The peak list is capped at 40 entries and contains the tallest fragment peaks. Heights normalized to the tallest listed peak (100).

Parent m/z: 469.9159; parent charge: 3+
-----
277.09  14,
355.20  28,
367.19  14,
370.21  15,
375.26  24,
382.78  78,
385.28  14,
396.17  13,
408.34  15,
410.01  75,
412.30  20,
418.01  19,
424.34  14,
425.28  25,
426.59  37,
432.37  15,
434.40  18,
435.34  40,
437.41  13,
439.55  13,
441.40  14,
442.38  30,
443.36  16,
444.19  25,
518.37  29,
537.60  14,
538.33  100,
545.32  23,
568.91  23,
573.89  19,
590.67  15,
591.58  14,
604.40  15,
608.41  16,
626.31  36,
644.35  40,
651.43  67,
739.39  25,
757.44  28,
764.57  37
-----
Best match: EAATN[Deamidated]GVLLYLDK, very high
Modified residues: deamidation on N5; Elemental formula: C63H102N14O22; Theoretical neutral mass: 1406.7293 Da; Precursor mass error: -2.4 ppm; Backbone bonds with an ion: 9 of 12
Fragment annotation:
b4-18: 355.20
y3: 375.26
y6^2: 382.78
y7^2: 432.37
y9^2: 518.37
y4: 538.33
b6: 545.32
y10^2: 568.91
b11^2: 573.89
y11^2: 604.40
b7-18: 626.31
b7: 644.35
y5: 651.43
b8-18: 739.39
b8: 757.44
y6: 764.57

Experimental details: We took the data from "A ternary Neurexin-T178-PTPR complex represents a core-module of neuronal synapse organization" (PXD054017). Species in the dataset: Mus musculus and Rattus norvegicus. The sample was digested using trypsin. How were the ions fragmented? By CID. Fragment masses are of low resolution, good to about 0.5 m/z.